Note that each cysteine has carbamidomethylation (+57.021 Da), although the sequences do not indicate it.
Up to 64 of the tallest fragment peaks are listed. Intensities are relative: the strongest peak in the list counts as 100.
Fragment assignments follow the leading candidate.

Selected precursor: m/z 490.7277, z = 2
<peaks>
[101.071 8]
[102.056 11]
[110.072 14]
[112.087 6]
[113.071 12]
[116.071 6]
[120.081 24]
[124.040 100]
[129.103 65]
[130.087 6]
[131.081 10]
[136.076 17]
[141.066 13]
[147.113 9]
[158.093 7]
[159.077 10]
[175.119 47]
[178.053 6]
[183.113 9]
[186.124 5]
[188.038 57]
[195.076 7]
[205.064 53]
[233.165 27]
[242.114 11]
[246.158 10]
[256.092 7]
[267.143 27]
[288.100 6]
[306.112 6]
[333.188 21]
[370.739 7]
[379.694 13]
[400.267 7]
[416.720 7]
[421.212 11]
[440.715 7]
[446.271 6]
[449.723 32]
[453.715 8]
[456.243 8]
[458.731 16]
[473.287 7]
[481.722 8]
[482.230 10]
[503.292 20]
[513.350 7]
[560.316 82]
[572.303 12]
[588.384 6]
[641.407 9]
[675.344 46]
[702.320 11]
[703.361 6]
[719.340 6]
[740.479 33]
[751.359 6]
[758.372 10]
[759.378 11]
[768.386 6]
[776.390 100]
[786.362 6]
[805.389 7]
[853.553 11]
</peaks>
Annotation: immonium R-NH3 112.087 | b2-CH4SO 141.066 | y1-NH3 158.093 | y1 175.119 | b2 205.064 | b3-CH4SO 242.114 | y2 246.158 | b3-H2O 288.100 | b3 306.112 | y3 333.188 | y8-H2O++ 379.694 | y4 446.271 | parent-CH4SO++ 458.731 | parent-H2O++ 481.722 | y5 503.292 | y6 560.316 | y7 675.344 | y8-H2O 758.372 | y8 776.390
Candidate: GM[Oxidation]TDGGLSAR
How sure: secure
PTMs: oxidation on M2 | Theoretical neutral mass: 979.4393 Da | Share of listed intensity explained: 41% | Cleavages seen: 8 of 9 | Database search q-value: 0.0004 | Taxon: Burkholderia thailandensis | Observed mass: 979.441 Da

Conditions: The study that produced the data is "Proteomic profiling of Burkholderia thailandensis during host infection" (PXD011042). Organisms in this study: Homo sapiens and Burkholderia thailandensis. The peptides come from proteins digested with trypsin. The measurements were made on Q Exactive.